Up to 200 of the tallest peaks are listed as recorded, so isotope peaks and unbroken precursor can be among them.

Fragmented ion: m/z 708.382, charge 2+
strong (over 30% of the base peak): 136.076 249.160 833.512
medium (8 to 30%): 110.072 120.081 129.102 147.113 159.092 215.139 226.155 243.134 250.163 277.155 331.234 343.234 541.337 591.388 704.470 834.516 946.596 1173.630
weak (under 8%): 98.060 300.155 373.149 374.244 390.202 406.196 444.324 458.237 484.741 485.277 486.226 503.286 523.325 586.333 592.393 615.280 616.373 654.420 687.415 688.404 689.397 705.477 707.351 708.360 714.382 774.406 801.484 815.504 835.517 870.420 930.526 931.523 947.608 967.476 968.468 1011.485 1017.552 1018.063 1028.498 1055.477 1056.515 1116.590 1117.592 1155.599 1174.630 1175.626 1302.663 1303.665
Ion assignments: 343.234: y3+ | 541.337: y5+ | 688.404: y6+ | 801.484: y7+ | 930.526: y8+ | 1116.590: y9+ | 1173.630: y10+ | 1302.663: y11+ | 243.134: b2+ | 300.155: b3+ | 486.226: b4+ | 615.280: b5+ | 523.325: y5-H2O+ | 1155.599: y10-H2O+ | 215.139: a2+ | 458.237: a4+ | 373.149: int(EGW) | 390.202: int(ELF) | 120.081: imm F | 159.092: imm W | 931.523: y8+ 13C | 1117.592: y9+ 13C | 1174.630: y10+ 13C | 1175.626: y10+ 13C2 | 1303.665: y11+ 13C
Candidates, best first:
1) LEGWELFPTPKV [0.99]
Mods: none; Cleavages seen: 8 of 11; From protein: NADH dehydrogenase [ubiquinone] 1 alpha subcomplex subunit 11 (Ndufa11, Q9D8B4); Position in protein: 130-141; Neutral mass: 1414.749 Da; Order taken from the database: P8-T9, P10-V12

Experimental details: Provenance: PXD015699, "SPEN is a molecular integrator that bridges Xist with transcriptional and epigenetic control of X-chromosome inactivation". Species: Mus musculus. Conditions of this sample: material: nuclear extract; extract: GFP-trap immunoprecipitate. Peptides were produced with trypsin as the protease. Precursors were fragmented using HCD; instrument: Q Exactive HF-X.